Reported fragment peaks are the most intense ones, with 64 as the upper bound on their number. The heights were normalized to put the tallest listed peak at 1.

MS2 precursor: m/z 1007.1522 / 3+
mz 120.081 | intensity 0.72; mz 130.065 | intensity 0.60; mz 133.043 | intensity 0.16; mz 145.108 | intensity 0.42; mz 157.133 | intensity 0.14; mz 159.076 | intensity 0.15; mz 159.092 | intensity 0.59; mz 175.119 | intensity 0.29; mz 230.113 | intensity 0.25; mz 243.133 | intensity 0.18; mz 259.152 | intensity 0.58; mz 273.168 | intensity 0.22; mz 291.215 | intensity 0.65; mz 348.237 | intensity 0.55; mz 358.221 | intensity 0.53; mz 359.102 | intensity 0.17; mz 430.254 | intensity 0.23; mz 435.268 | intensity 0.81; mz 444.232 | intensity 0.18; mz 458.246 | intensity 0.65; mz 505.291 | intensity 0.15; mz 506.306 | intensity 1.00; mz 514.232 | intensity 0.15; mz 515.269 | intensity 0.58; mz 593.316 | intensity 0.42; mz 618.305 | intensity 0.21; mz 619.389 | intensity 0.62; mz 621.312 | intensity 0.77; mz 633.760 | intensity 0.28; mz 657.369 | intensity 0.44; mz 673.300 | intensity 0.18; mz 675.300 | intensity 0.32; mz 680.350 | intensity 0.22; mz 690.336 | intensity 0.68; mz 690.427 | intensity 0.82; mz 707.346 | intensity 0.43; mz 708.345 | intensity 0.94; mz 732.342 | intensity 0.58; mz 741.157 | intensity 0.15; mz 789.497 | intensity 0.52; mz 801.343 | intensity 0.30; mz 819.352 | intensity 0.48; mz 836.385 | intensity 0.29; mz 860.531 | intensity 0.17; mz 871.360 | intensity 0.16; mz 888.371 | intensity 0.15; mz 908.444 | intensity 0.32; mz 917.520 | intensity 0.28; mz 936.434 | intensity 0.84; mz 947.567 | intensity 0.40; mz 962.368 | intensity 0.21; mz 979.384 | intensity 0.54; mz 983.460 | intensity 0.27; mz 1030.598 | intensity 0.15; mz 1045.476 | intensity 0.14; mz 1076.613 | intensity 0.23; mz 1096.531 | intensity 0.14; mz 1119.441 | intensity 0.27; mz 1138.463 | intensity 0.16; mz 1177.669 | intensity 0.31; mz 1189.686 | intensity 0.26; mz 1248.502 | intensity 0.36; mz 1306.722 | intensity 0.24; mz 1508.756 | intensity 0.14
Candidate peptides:
1. [+144.1021]-NQGAC[+57.0215]GSC[+57.0215]WTFSTTGALESAVAIASGK[+144.1021] [very high]
Elemental formula: C122[13C]6H203N35[15N]2O43S2
Calculated monoisotopic mass: 3018.4419 Da
Matched intensity: 49%
Backbone bonds with an ion: 17 of 26
Source protein: Pro-cathepsin H (Ctsh, P49935)
Precursor neutral mass: 3018.435 Da
Order not shown by the fragments: Q2-G3, G6-S7, W9-A16
Peaks accounted for:
mz 120.081 | intensity 0.72 | id imm F; mz 130.065 | intensity 0.60 | id unknown; mz 133.043 | intensity 0.16 | id imm C(cam); mz 145.108 | intensity 0.42 | id intact tag; mz 157.133 | intensity 0.14 | id unknown; mz 159.076 | intensity 0.15 | id int TG; mz 159.092 | intensity 0.59 | id imm W; mz 175.119 | intensity 0.29 | id unknown; mz 230.113 | intensity 0.25 | id int TGA; mz 243.133 | intensity 0.18 | id int LE; mz 259.152 | intensity 0.58 | id b1; mz 273.168 | intensity 0.22 | id unknown; mz 291.215 | intensity 0.65 | id y1; mz 348.237 | intensity 0.55 | id y2; mz 358.221 | intensity 0.53 | id unknown; mz 359.102 | intensity 0.17 | id unknown; mz 430.254 | intensity 0.23 | id unknown; mz 435.268 | intensity 0.81 | id y3; mz 444.232 | intensity 0.18 | id b3; mz 458.246 | intensity 0.65 | id unknown; mz 505.291 | intensity 0.15 | id unknown; mz 506.306 | intensity 1.00 | id y4; mz 514.232 | intensity 0.15 | id unknown; mz 515.269 | intensity 0.58 | id b4; mz 593.316 | intensity 0.42 | id unknown; mz 618.305 | intensity 0.21 | id unknown; mz 619.389 | intensity 0.62 | id y5; mz 621.312 | intensity 0.77 | id unknown; mz 633.760 | intensity 0.28 | id unknown; mz 657.369 | intensity 0.44 | id unknown; mz 673.300 | intensity 0.18 | id unknown; mz 675.300 | intensity 0.32 | id b5; mz 680.350 | intensity 0.22 | id unknown; mz 690.336 | intensity 0.68 | id unknown; mz 690.427 | intensity 0.82 | id y6; mz 707.346 | intensity 0.43 | id unknown; mz 708.345 | intensity 0.94 | id unknown; mz 732.342 | intensity 0.58 | id unknown; mz 741.157 | intensity 0.15 | id unknown; mz 789.497 | intensity 0.52 | id y7; mz 801.343 | intensity 0.30 | id b7-H2O; mz 819.352 | intensity 0.48 | id b7; mz 836.385 | intensity 0.29 | id unknown; mz 860.531 | intensity 0.17 | id y8; mz 871.360 | intensity 0.16 | id unknown; mz 888.371 | intensity 0.15 | id unknown; mz 908.444 | intensity 0.32 | id unknown; mz 917.520 | intensity 0.28 | id unknown; mz 936.434 | intensity 0.84 | id unknown; mz 947.567 | intensity 0.40 | id y9; mz 962.368 | intensity 0.21 | id unknown; mz 979.384 | intensity 0.54 | id b8; mz 983.460 | intensity 0.27 | id unknown; mz 1030.598 | intensity 0.15 | id unknown; mz 1045.476 | intensity 0.14 | id unknown; mz 1076.613 | intensity 0.23 | id y10; mz 1096.531 | intensity 0.14 | id unknown; mz 1119.441 | intensity 0.27 | id unknown; mz 1138.463 | intensity 0.16 | id unknown; mz 1177.669 | intensity 0.31 | id unknown; mz 1189.686 | intensity 0.26 | id y11; mz 1248.502 | intensity 0.36 | id b10-H2O; mz 1306.722 | intensity 0.24 | id unknown; mz 1508.756 | intensity 0.14 | id unknown

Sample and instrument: The specimen is from Mus musculus. Recorded for this sample: material: sperm; itraq mix: Cmtm4 knockout and wild type. Proteins were subjected to digestion with trypsin. Instrument | Q Exactive.